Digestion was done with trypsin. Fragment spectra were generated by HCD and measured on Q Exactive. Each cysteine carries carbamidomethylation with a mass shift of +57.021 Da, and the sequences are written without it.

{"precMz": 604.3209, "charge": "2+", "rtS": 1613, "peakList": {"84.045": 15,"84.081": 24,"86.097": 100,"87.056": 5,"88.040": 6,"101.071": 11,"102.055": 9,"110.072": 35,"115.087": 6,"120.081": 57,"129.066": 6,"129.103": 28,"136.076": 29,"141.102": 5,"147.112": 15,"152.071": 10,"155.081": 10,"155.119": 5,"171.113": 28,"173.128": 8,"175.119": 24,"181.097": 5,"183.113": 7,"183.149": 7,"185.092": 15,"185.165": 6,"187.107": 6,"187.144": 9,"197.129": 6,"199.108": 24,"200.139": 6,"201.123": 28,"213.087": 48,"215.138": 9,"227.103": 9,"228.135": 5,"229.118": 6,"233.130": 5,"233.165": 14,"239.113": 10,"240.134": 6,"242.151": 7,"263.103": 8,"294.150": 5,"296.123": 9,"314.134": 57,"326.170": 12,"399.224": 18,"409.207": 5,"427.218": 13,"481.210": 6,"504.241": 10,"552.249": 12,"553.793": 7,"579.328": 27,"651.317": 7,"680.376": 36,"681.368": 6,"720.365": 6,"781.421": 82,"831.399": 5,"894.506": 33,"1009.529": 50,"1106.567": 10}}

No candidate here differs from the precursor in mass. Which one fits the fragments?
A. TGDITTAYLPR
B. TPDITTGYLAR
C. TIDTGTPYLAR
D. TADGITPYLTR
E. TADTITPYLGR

TPDITTGYLAR, choice B. Matched b and y fragment ions: 3 for A, 11 for B, 4 for C, 3 for D and 3 for E.

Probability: 99%
Annotated peaks: 175.119: y1 | 579.328: y5 | 680.376: y6 | 781.421: y7 | 894.506: y8 | 1009.529: y9 | 1106.567: y10 | 553.793: y10^2+ | 199.108: b2 | 314.134: b3 | 427.218: b4 | 181.097: b2-H2O | 296.123: b3-H2O | 409.207: b4-H2O | 831.399: b8-H2O | 171.113: a2 | 399.224: a4 | 185.092: internal-PD-CO | 187.144: internal-IT-CO | 197.129: internal-IT-H2O | 201.123: internal-DI-CO | 213.087: internal-PD | 215.138: internal-IT | 229.118: internal-DI | 326.170: internal-PDI | 86.097: immonium L/I | 88.040: immonium D | 136.076: immonium Y